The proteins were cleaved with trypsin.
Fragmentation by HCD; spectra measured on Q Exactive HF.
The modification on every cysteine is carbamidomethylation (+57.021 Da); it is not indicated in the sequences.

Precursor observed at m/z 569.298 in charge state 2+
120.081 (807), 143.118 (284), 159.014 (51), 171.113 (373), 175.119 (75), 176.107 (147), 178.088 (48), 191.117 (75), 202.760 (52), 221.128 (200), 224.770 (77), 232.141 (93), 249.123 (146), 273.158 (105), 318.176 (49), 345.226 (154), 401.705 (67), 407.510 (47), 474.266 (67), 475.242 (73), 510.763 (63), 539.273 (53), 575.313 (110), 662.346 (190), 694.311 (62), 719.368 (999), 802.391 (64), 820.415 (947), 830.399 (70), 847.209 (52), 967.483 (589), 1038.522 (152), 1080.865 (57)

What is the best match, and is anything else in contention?
VAFTGSTEIGR - 99%

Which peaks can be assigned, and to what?
F immonium 120.081, a2 143.118, b2 171.113, y1 175.119, FT-CO internal 221.128, y2 232.141, FT internal 249.123, y3 345.226, y8-H2O²⁺ 401.705, y4 474.266, y9-H2O²⁺ 475.242, y10-H2O²⁺ 510.763, y5 575.313, y6 662.346, y7 719.368, y8 820.415, y9 967.483, y10 1038.522

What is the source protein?
Aldehyde dehydrogenase, mitochondrial (ALDH2, P05091), residues 258 to 268.

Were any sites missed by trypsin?
None were missed.

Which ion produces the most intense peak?
m/z 719.368 is assigned as y7, that is, the last 7 residues (GSTEIGR), charge 1+.